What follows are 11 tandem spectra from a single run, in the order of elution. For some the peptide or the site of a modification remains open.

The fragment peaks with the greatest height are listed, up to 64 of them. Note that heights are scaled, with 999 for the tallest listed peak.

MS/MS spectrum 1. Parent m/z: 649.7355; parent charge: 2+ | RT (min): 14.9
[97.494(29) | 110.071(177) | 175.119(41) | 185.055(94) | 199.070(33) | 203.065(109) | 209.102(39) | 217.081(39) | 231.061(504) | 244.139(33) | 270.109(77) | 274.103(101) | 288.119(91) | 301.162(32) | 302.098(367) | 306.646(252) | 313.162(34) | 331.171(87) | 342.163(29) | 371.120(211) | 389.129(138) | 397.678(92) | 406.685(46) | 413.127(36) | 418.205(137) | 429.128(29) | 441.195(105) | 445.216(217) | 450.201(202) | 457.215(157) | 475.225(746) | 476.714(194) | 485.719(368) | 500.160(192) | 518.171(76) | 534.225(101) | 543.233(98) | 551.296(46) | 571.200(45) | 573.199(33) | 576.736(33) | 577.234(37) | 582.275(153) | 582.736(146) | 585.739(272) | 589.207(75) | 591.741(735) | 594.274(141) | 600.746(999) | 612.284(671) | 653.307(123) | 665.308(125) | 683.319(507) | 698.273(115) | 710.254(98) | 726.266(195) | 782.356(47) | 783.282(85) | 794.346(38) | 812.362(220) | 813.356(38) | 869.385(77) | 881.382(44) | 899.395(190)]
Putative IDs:
1. DDASEAHGSSS[+79.9663]R: 65%
2. DDASEAHGSS[+79.9663]SR: 25%
3. DDASEAHGS[+79.9663]SSR: 5%
Localization is not certain.
Peak identities (first sequence): 175.119: y1; 573.199: y5; 710.254: y6; 231.061: b2; 302.098: b3; 389.129: b4; 518.171: b5; 589.207: b6; 726.266: b7; 783.282: b8; 244.139: y2-H3PO4; 331.171: y3-H3PO4; 418.205: y4-H3PO4; 475.225: y5-H3PO4; 612.284: y6-H3PO4; 306.646: y6-H3PO4++; 683.319: y7-H3PO4; 342.163: y7-H3PO4++; 812.362: y8-H3PO4; 406.685: y8-H3PO4++; 899.395: y9-H3PO4; 450.201: y9-H3PO4++; 485.719: y10-H3PO4++; 543.233: y11-H3PO4++; 371.120: b4-H2O; 500.160: b5-H2O; 571.200: b6-H2O; 203.065: a2; 274.103: a3; 698.273: a7; 600.746: p-H3PO4++; 199.070: int. SE-H2O; 209.102: int. AH; 217.081: int. SE; 270.109: int. ASE-H2O; 288.119: int. ASE; 110.071: imm. H

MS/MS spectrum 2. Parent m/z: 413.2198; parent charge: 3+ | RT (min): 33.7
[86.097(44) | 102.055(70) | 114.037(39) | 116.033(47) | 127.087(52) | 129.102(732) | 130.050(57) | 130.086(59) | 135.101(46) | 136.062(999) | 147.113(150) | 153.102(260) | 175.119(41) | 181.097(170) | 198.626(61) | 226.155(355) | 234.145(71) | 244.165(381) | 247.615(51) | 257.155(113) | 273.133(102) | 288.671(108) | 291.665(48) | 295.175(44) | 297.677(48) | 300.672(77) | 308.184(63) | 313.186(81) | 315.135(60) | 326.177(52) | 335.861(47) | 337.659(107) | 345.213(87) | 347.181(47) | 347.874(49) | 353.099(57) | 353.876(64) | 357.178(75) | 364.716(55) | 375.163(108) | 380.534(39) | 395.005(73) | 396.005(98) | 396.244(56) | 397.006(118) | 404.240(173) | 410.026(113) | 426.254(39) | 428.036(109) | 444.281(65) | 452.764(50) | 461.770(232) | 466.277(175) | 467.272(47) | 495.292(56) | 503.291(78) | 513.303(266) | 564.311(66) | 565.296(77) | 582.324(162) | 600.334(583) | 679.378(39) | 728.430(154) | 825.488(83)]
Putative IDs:
1. VVNISSMMSLR at M+1: 30%
2. KPISSSDEVFK at M+1: 10%
The fragments do not clearly separate these candidates.
Peak identities (first sequence): 175.119: y1; 313.186: b3; 513.303: b5; 600.334: b6; 295.175: b3-H2O; 495.292: b5-H2O; 582.324: b6-H2O; 86.097: imm. L/I

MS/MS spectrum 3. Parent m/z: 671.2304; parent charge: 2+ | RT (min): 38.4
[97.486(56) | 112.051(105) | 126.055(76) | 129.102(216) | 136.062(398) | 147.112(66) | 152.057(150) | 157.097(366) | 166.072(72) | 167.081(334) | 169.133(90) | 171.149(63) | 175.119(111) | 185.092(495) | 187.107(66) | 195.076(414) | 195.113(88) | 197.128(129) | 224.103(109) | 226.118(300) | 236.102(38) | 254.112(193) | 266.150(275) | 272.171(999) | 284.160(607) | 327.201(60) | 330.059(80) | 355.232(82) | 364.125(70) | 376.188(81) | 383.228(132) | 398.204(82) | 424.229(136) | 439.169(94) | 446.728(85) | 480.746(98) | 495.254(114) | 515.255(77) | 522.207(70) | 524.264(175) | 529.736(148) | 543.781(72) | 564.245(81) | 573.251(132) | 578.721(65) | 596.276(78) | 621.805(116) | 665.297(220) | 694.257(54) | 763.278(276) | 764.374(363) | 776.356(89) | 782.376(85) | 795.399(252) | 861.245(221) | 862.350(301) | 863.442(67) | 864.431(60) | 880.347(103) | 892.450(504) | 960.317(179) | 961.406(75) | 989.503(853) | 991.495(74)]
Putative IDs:
1. SPVVS[+79.9663]GDT[+79.9663]S[+79.9663]PR: 99%
Precursor mass error: +0.8 ppm
Peak identities: 175.119: y1; 272.171: y2; 439.169: y3; 185.092: b2; 284.160: b3; 383.228: b4; 522.207: y4-H3PO4; 694.257: y6-H3PO4; 861.245: y7-H3PO4; 960.317: y8-H3PO4; 578.721: y10-H3PO4++; 167.081: b2-H2O; 266.150: b3-H2O; 157.097: a2; 355.232: a4

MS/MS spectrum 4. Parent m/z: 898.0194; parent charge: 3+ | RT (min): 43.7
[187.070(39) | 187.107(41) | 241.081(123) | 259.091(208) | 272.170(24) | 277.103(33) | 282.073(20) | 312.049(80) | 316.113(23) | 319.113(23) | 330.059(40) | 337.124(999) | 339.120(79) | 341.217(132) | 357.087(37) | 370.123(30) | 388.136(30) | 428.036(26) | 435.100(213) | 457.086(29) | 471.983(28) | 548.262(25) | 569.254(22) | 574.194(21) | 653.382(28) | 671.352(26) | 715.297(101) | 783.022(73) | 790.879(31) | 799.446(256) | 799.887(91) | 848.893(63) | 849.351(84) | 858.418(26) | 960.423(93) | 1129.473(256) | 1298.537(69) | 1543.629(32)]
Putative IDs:
1. EEEEGGEGEEGEET[+79.9663]KEAEEEEKK at M+2: 60%
Peak identities: 715.297: y11++; 259.091: b2; 388.136: b3; 574.194: b5; 241.081: b2-H2O; 370.123: b3-H2O

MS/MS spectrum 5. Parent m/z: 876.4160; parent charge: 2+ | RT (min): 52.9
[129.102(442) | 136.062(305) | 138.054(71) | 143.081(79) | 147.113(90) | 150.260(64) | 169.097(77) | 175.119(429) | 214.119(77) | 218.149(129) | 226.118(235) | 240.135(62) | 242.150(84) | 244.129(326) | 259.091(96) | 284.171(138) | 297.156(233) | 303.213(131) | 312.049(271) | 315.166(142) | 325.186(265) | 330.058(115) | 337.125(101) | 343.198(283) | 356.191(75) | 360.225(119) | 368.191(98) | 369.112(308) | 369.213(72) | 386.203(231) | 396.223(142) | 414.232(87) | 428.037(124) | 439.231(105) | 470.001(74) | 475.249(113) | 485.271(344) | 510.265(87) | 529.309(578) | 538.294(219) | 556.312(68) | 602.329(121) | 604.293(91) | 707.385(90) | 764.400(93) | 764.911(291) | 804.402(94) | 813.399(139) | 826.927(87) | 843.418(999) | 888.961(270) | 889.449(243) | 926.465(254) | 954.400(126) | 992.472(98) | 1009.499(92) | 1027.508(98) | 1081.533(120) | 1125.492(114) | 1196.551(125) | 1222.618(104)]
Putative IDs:
1. AAVTAAAATT[+79.9663]PAAEDAAAK: 90%
2. AAVTAAAAT[+79.9663]TPAAEDAAAK: 5%
Localization is not certain.
Precursor mass error: +2.0 ppm
Peak identities (first sequence): 147.113: y1; 218.149: y2; 360.225: y4; 475.249: y5; 604.293: y6; 843.418: y9; 1125.492: y11; 143.081: b2; 242.150: b3; 343.198: b4; 414.232: b5; 485.271: b6; 556.312: b7; 129.102: y1-H2O; 926.465: y10-H3PO4; 1027.508: y11-H3PO4; 325.186: b4-H2O; 396.223: b5-H2O; 538.294: b7-H2O; 214.119: int. AAA; 226.118: int. TAA-H2O; 240.135: int. PAA; 244.129: int. TAA; 315.166: int. TAAA

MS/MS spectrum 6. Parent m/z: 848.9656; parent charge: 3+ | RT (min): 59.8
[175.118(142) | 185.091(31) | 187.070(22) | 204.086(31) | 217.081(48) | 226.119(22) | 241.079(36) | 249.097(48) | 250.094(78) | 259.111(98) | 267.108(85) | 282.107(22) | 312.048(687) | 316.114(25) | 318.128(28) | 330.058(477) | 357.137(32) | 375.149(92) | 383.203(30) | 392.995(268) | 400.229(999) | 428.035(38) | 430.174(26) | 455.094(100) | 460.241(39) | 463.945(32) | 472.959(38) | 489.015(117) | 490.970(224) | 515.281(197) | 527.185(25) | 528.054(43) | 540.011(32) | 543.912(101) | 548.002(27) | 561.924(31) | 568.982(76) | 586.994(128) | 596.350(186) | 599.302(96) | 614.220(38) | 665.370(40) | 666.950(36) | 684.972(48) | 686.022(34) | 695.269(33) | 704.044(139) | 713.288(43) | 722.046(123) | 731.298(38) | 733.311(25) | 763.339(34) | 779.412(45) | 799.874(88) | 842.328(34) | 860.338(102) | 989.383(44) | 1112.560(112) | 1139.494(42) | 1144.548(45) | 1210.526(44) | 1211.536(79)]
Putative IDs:
1. EHYDSVEES[+79.9663]SES[+79.9663]ENS[+79.9663]PVPQR: 40%
2. EHYDSVEESS[+79.9663]ES[+79.9663]ENS[+79.9663]PVPQR: 30%
3. EHYDSVEES[+79.9663]S[+79.9663]ESENS[+79.9663]PVPQR: 30%
Localization is not certain.
Peak identities (first sequence): 175.118: y1; 400.229: y3; 596.350: y5; 267.108: b2; 430.174: b3; 731.298: b6; 860.338: b7; 989.383: b8; 383.203: y3-NH3; 665.370: y6-H3PO4; 779.412: y7-H3PO4; 249.097: b2-H2O; 527.185: b4-H2O; 614.220: b5-H2O; 713.288: b6-H2O; 842.328: b7-H2O

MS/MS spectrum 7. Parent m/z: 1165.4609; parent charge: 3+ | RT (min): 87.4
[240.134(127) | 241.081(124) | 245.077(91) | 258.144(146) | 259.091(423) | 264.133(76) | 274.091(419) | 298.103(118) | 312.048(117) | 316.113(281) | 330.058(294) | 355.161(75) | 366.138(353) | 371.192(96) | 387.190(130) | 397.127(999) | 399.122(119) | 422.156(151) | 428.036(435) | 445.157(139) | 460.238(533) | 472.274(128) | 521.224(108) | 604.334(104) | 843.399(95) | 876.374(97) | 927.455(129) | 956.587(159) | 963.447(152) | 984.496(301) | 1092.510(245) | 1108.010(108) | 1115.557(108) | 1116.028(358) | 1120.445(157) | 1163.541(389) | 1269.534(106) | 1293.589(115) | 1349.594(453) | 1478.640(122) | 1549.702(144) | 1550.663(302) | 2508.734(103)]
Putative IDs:
1. EGSS[+79.9663]EKEEGEQEEGETEAEGEAEETEAKEEK at M+1: 45%
2. EGS[+79.9663]SEKEEGEQEEGETEAEGEAEETEAKEEK at M+1: 40%
Localization is not certain.
Peak identities (first sequence): 604.334: y5; 963.447: y8; 1092.510: y9; 1163.541: y10; 1349.594: y12; 1478.640: y13; 1549.702: y14; 1269.534: y23++; 258.144: y2-H2O; 387.190: y3-H2O; 298.103: int. EEG-H2O; 316.113: int. EEG; 445.157: int. EEGE

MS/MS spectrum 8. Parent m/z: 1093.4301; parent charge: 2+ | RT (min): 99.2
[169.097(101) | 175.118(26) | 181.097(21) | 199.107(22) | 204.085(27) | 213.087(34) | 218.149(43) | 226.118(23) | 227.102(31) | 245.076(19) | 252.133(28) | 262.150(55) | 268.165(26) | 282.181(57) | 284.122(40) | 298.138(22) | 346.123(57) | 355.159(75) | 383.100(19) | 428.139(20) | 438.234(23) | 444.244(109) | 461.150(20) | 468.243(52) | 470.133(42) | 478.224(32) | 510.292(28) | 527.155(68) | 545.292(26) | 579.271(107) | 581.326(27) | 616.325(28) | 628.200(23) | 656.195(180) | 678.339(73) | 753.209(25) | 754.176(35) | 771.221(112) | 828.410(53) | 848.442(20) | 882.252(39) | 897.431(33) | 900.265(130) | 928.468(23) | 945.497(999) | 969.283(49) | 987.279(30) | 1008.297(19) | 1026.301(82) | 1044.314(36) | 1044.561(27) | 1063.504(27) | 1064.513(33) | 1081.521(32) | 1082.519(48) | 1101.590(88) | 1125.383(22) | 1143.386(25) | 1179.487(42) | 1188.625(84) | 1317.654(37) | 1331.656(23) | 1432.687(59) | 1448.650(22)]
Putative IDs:
1. C[+57.0215]T[+79.9663]GS[+79.9663]GEDESGVPGLVTSESR at M+2: 90%
Peak identities: 175.118: y1; 262.150: y2; 478.224: y4; 579.271: y5; 678.339: y6; 848.442: y8; 945.497: y9; 1044.561: y10; 1101.590: y11; 1188.625: y12; 1317.654: y13; 1432.687: y14; 928.468: y9-NH3; 245.076: int. ED; 268.165: int. PGL; 461.150: int. EDES

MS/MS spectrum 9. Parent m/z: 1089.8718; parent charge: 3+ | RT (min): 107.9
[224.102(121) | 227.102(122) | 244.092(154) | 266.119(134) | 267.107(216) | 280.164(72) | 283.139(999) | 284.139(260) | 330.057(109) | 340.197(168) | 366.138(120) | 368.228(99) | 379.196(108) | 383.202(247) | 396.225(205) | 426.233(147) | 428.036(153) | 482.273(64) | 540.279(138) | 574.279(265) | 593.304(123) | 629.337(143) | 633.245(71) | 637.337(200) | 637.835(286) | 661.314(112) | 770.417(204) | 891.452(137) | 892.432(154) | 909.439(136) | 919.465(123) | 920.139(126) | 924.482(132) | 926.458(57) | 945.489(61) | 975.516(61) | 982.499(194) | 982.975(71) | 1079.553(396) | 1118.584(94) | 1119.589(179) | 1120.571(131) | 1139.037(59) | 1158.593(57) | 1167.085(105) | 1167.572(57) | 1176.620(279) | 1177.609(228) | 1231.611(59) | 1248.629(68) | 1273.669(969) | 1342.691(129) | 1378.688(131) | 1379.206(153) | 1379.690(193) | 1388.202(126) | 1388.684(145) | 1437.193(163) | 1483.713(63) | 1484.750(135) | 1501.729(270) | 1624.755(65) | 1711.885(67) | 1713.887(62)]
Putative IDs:
1. NAPLPSLQNGPNTPNKPSS[+79.9663]PPPPQQFVVQH: 75%
2. NAPLPSLQNGPNTPNKPS[+79.9663]SPPPPQQFVVQH: 10%
Localization is not certain.
Peak identities (first sequence): 284.139: y2; 383.202: y3; 482.273: y4; 629.337: y5; 379.196: y6++; 982.499: y8; 1079.553: y9; 540.279: y9++; 1176.620: y10; 1273.669: y11; 637.337: y11++; 1624.755: y14; 283.139: b3; 396.225: b4; 267.107: y2-NH3; 1342.691: y12-H3PO4; 1484.750: y27-NH3++; 266.119: b3-NH3; 1483.713: b28-H2O++; 368.228: a4; 340.197: int. PNK; 426.233: int. PSLQ; 637.835: y11++ 13C

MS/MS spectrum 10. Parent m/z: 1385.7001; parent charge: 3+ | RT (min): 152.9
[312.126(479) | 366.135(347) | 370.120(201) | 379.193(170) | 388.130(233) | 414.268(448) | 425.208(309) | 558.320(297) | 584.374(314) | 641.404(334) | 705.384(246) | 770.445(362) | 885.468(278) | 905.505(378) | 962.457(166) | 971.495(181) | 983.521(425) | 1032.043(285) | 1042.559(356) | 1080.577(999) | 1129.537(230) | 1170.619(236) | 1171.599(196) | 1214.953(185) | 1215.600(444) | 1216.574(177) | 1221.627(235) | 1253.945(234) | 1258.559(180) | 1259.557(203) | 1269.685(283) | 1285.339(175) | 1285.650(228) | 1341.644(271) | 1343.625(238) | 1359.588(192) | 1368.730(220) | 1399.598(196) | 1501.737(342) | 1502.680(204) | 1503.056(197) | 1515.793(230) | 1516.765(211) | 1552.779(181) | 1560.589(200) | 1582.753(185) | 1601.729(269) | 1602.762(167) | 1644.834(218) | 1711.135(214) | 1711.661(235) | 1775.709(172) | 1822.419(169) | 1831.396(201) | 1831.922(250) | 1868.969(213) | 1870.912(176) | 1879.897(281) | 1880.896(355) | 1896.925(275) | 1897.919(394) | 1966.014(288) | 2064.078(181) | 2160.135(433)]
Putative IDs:
1. NAPLPSLQNGPNT[+79.9663]PNKPSSPPPPQQFVVQHSLFGSPVAK at M+1: 50%
2. NAPLPSLQNGPNTPNKPSS[+79.9663]PPPPQQFVVQHSLFGSPVAK at M+1: 20%
3. NAPLPS[+79.9663]LQNGPNTPNKPSSPPPPQQFVVQHSLFGSPVAK at M+1: 5%
Localization is not certain.
Peak identities (first sequence): 414.268: y4; 558.320: y6; 705.384: y7; 905.505: y9; 1042.559: y10; 1170.619: y11; 1269.685: y12; 1868.969: y17; 1966.014: y18; 983.521: y18++; 1032.043: y19++; 2160.135: y20; 1080.577: y20++; 1831.396: y34++; 1870.912: b35++; 379.193: b4-NH3; 1896.925: b19-H3PO4; 1897.919: b19-H3PO4 13C

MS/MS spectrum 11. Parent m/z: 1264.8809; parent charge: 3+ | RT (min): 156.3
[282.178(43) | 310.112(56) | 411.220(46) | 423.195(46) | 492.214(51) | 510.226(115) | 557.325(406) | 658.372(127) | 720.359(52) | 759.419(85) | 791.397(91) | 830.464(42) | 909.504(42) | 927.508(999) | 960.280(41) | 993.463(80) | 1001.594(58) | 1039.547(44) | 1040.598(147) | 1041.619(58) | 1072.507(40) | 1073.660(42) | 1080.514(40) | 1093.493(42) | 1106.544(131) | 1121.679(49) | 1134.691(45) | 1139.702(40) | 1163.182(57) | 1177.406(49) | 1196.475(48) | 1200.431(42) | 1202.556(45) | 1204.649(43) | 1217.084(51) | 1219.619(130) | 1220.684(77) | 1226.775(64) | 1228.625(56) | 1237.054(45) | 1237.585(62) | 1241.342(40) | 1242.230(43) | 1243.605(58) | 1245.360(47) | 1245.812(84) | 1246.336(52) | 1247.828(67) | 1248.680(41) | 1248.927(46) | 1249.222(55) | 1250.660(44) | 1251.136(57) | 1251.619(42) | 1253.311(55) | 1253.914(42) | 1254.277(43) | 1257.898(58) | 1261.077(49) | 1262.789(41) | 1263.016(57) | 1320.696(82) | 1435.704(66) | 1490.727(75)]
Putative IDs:
1. GHDLSPLASDILTNTS[+79.9663]GS[+79.9663]MDEGDDYLPATTPALEK at M+1: 25%
2. GHDLSPLASDILTNT[+79.9663]S[+79.9663]GSMDEGDDYLPATTPALEK at M+1: 15%
3. GHDLSPLASDILTNT[+79.9663]SGS[+79.9663]MDEGDDYLPATTPALEK at M+1: 15%
4. GHDLSPLASDILT[+79.9663]NTS[+79.9663]GSMDEGDDYLPATTPALEK at M+1: 10%
Localization is not certain.
Peak identities (first sequence): 557.325: y5; 658.372: y6; 759.419: y7; 830.464: y8; 927.508: y9; 1040.598: y10; 1490.727: y14; 310.112: b3; 423.195: b4; 510.226: b5; 720.359: b7; 791.397: b8; 993.463: b10; 1106.544: b11; 1219.619: b12; 909.504: y9-H2O; 492.214: b5-H2O; 282.178: int. PLA; 411.220: int. PALE

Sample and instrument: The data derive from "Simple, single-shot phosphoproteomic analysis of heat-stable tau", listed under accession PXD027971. Species in the dataset: Macaca mulatta and Rattus norvegicus. Sample conditions: material: dorsolateral prefrontal cortex; time: 15.5 years of age; age group: young; extract: heat-stable fraction, TiO2 phosphopeptide enrichment. enzyme=trypsin. Which instrument? Q Exactive.